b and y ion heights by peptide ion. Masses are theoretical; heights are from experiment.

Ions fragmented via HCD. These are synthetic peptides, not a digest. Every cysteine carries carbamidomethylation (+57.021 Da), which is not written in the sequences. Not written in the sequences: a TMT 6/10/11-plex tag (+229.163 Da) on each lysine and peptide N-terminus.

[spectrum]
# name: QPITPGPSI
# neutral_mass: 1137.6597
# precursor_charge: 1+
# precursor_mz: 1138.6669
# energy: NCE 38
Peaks
mz = 219.134 | I = 4 | id = y(2)
mz = 316.187 | I = 23 | id = y(3)
mz = 358.229 | I = 100 | id = b(1)
mz = 373.208 | I = 10 | id = y(4)
mz = 455.282 | I = 20 | id = b(2)
mz = 470.261 | I = 35 | id = y(5)
mz = 568.366 | I = 35 | id = b(3)
mz = 571.309 | I = 8 | id = y(6)
mz = 669.413 | I = 20 | id = b(4)
mz = 823.488 | I = 2 | id = b(6)

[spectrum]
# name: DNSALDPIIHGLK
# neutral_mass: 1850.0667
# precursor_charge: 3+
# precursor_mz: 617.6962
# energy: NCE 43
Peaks
mz = 342.224 | I = 43 | id = y(4) 2+
mz = 345.197 | I = 11 | id = b(1)
mz = 376.276 | I = 46 | id = y(1)
mz = 398.766 | I = 3 | id = y(5) 2+
mz = 459.240 | I = 8 | id = b(2)
mz = 489.360 | I = 24 | id = y(2)
mz = 503.834 | I = 3 | id = y(7) 2+
mz = 546.272 | I = 24 | id = b(3)
mz = 546.381 | I = 100 | id = y(3)
mz = 617.309 | I = 49 | id = b(4)
mz = 683.440 | I = 40 | id = y(4)
mz = 730.393 | I = 18 | id = b(5)
mz = 796.524 | I = 8 | id = y(5)
mz = 845.420 | I = 100 | id = b(6)
mz = 909.608 | I = 1 | id = y(6)
mz = 942.473 | I = 6 | id = b(7)
mz = 1006.661 | I = 1 | id = y(7)
mz = 1055.557 | I = 7 | id = b(8)
mz = 1168.641 | I = 1 | id = b(9)

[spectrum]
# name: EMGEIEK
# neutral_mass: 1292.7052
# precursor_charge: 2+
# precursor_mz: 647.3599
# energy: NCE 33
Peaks
mz = 359.213 | I = 100 | id = b(1)
mz = 376.276 | I = 83 | id = y(1)
mz = 490.253 | I = 45 | id = b(2)
mz = 505.318 | I = 49 | id = y(2)
mz = 547.275 | I = 19 | id = b(3)
mz = 618.402 | I = 35 | id = y(3)
mz = 676.317 | I = 55 | id = b(4)
mz = 747.445 | I = 11 | id = y(4)
mz = 789.401 | I = 27 | id = b(5)
mz = 804.466 | I = 43 | id = y(5)
mz = 918.444 | I = 34 | id = b(6)
mz = 935.507 | I = 55 | id = y(6)

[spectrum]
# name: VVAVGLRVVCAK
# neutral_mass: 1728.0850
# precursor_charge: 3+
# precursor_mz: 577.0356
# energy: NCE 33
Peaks
mz = 304.175 | I = 8 | id = y(3) 2+
mz = 329.239 | I = 49 | id = b(1)
mz = 353.710 | I = 4 | id = y(4) 2+
mz = 376.276 | I = 33 | id = y(1)
mz = 428.307 | I = 23 | id = b(2)
mz = 447.313 | I = 22 | id = y(2)
mz = 462.813 | I = 40 | id = b(7) 2+
mz = 481.294 | I = 3 | id = y(6) 2+
mz = 499.344 | I = 24 | id = b(3)
mz = 512.347 | I = 7 | id = b(8) 2+
mz = 566.347 | I = 15 | id = y(8) 2+
mz = 598.413 | I = 26 | id = b(4)
mz = 607.344 | I = 57 | id = y(3)
mz = 615.881 | I = 15 | id = y(9) 2+
mz = 641.897 | I = 4 | id = b(10) 2+
mz = 651.400 | I = 37 | id = y(10) 2+
mz = 655.434 | I = 21 | id = b(5)
mz = 677.416 | I = 8 | id = b(11) 2+
mz = 700.934 | I = 100 | id = y(11) 2+
mz = 706.412 | I = 28 | id = y(4)
mz = 768.518 | I = 6 | id = b(6)
mz = 805.480 | I = 22 | id = y(5)

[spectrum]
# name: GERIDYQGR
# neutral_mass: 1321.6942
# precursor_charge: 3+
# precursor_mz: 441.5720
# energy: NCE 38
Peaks
mz = 175.119 | I = 67 | id = y(1)
mz = 232.140 | I = 18 | id = y(2)
mz = 286.671 | I = 26 | id = b(3) 2+
mz = 287.192 | I = 5 | id = b(1)
mz = 343.213 | I = 3 | id = b(4) 2+
mz = 360.199 | I = 16 | id = y(3)
mz = 400.727 | I = 100 | id = b(5) 2+
mz = 416.234 | I = 14 | id = b(2)
mz = 454.241 | I = 10 | id = y(7) 2+
mz = 482.258 | I = 13 | id = b(6) 2+
mz = 523.262 | I = 64 | id = y(4)
mz = 546.288 | I = 11 | id = b(7) 2+
mz = 574.799 | I = 18 | id = b(8) 2+
mz = 638.289 | I = 29 | id = y(5)
mz = 751.373 | I = 13 | id = y(6)

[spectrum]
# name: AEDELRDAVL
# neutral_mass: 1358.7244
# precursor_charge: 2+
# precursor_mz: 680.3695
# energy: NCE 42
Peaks
mz = 132.102 | I = 5 | id = y(1)
mz = 231.170 | I = 14 | id = y(2)
mz = 301.207 | I = 23 | id = b(1)
mz = 302.207 | I = 1 | id = y(3)
mz = 430.250 | I = 22 | id = b(2)
mz = 472.256 | I = 17 | id = b(6) 2+
mz = 529.769 | I = 57 | id = b(7) 2+
mz = 530.269 | I = 24 | id = y(9) 2+
mz = 545.277 | I = 90 | id = b(3)
mz = 565.288 | I = 17 | id = b(8) 2+
mz = 573.336 | I = 21 | id = y(5)
mz = 614.822 | I = 8 | id = b(9) 2+
mz = 674.319 | I = 100 | id = b(4)
mz = 686.420 | I = 42 | id = y(6)
mz = 787.404 | I = 27 | id = b(5)
mz = 815.462 | I = 39 | id = y(7)
mz = 930.489 | I = 11 | id = y(8)
mz = 1058.532 | I = 2 | id = b(7)
mz = 1059.532 | I = 7 | id = y(9)

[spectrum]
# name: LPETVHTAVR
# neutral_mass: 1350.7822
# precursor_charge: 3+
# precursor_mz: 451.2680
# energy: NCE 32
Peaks
mz = 175.119 | I = 23 | id = y(1)
mz = 274.187 | I = 3 | id = y(2)
mz = 292.169 | I = 62 | id = y(5) 2+
mz = 341.703 | I = 5 | id = y(6) 2+
mz = 343.254 | I = 58 | id = b(1)
mz = 345.224 | I = 23 | id = y(3)
mz = 392.227 | I = 5 | id = y(7) 2+
mz = 440.307 | I = 1 | id = b(2)
mz = 446.272 | I = 100 | id = y(4)
mz = 453.766 | I = 11 | id = b(6) 2+
mz = 504.290 | I = 6 | id = b(7) 2+
mz = 505.275 | I = 13 | id = y(9) 2+
mz = 539.808 | I = 3 | id = b(8) 2+
mz = 569.350 | I = 50 | id = b(3)
mz = 583.331 | I = 81 | id = y(5)
mz = 589.343 | I = 2 | id = b(9) 2+
mz = 670.397 | I = 82 | id = b(4)
mz = 682.399 | I = 11 | id = y(6)
mz = 769.466 | I = 43 | id = b(5)
mz = 783.447 | I = 7 | id = y(7)
mz = 912.490 | I = 2 | id = y(8)
mz = 1009.543 | I = 3 | id = y(9)